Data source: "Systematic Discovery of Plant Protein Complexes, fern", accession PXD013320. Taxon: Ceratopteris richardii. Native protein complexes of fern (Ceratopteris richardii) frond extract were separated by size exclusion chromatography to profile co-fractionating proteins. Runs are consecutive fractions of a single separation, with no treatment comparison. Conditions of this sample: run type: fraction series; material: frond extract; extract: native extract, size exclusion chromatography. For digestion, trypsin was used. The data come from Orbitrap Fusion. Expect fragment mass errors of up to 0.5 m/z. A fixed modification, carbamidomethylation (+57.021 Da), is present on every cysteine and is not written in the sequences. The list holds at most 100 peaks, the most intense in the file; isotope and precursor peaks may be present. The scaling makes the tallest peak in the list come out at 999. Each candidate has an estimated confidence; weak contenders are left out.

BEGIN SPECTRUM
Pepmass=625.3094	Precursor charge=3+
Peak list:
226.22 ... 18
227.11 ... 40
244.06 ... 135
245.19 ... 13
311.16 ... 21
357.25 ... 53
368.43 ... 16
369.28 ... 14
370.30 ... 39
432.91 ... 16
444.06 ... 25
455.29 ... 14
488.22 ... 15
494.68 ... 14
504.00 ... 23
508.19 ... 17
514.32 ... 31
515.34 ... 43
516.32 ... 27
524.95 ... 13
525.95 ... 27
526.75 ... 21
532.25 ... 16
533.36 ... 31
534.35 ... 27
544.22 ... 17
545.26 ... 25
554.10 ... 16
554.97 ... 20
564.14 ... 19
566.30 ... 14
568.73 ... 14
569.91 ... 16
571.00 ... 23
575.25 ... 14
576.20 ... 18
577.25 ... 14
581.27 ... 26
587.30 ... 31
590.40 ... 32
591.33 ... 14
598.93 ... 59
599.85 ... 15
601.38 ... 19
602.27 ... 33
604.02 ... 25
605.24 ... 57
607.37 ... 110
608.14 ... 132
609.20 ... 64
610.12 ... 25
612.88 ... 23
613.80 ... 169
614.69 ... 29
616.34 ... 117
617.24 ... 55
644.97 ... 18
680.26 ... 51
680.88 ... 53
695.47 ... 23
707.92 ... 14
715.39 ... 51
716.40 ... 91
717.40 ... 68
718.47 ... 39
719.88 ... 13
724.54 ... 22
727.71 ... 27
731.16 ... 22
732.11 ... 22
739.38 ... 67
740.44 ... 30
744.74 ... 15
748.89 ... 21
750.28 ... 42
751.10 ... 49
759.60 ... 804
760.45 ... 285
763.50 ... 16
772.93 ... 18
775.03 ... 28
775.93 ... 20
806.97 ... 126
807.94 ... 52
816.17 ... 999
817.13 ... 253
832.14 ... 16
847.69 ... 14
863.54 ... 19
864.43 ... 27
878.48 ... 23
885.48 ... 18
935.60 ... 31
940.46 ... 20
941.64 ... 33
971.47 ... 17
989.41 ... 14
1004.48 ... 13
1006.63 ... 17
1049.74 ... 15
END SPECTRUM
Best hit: DQIGTYFYFPSTGLHK (confidence 0.99)
PTMs: none
Molecular formula: C89H124N20O25
Bond coverage: 5 of 15
From protein: Uncharacterized protein (KP509_02G005300, A0A8T2V325)
Residues: 142-157
Protein's organism: Ceratopteris richardii
Stretches of unproven order: D1-Q2, G4-T5, F7-H15
Fragment matches: 227.11 b(2)-NH3, 244.06 b(2), 357.25 b(3), 515.34 b(5), 598.93 y(10)^2, 608.14 b(10)-H2O^2, 759.60 y(13)^2, 806.97 y(14)-H2O^2, 816.17 y(14)^2, 864.43 b(15)^2